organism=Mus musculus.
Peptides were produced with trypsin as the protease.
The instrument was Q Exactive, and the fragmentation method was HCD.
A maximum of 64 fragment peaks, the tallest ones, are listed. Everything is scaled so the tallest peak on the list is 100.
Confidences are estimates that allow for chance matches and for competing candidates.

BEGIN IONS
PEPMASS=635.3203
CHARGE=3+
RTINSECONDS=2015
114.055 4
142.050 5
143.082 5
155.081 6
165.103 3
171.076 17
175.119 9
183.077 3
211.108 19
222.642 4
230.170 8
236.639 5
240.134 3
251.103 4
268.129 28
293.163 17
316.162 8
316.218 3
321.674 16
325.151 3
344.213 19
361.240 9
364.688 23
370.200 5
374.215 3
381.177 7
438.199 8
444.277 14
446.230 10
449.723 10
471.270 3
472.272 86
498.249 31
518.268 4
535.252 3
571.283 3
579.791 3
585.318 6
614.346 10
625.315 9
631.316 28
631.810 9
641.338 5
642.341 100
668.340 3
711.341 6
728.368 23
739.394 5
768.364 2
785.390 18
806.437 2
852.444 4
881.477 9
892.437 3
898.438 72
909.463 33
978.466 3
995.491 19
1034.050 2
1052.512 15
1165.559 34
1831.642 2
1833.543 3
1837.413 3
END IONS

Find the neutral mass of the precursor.
Applying (m/z − 1.00728) × 3 yields 1902.939 Da.

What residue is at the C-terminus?
R, that is, arginine.

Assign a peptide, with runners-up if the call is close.
[TMT6plex]-NQP[Oxidation]GPP[Oxidation]GPP[Oxidation]GPP[Oxidation]GSAGAR [90%]

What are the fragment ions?
143.08	int(P[Oxidation]G-28)
155.08	int(GP)
171.08	int(P[Oxidation]G)
175.12	y1
211.11	int(PP[Oxidation])
230.17	cleaved tag
268.13	int(P[Oxidation]GP)
316.16	y7^2
316.22	a1
325.15	int(GPP[Oxidation]G)
344.21	b1
364.69	y8^2
374.22	y4
381.18	int(P[Oxidation]GPP[Oxidation])
438.20	int(P[Oxidation]GPP[Oxidation]G)
444.28	a2
449.72	y10^2
472.27	b2
498.25	y11^2
518.27	y6
535.25	int(P[Oxidation]GPP[Oxidation]GP)
585.32	b3
614.35	a4
625.32	b4-17
631.32	y7
631.81	y14^2
642.34	b4
711.34	y8-17
728.37	y8
739.39	b5
768.36	y9-17
785.39	y9
852.44	b6
892.44	b7-17
898.44	y10
909.46	b7
978.47	y11-17
995.49	y11
1052.51	y12
1165.56	y13

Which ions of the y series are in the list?
y1, y4, y6, y7, y8, y9, y10, y11, y12, y13 and y14.

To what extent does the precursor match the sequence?
The calculated m/z equals 635.3202; accordingly, the error equals +0.2 ppm.

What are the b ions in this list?
b1, b2, b3, b4, b5, b6 and b7.

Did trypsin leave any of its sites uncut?
Missed cleavages: none.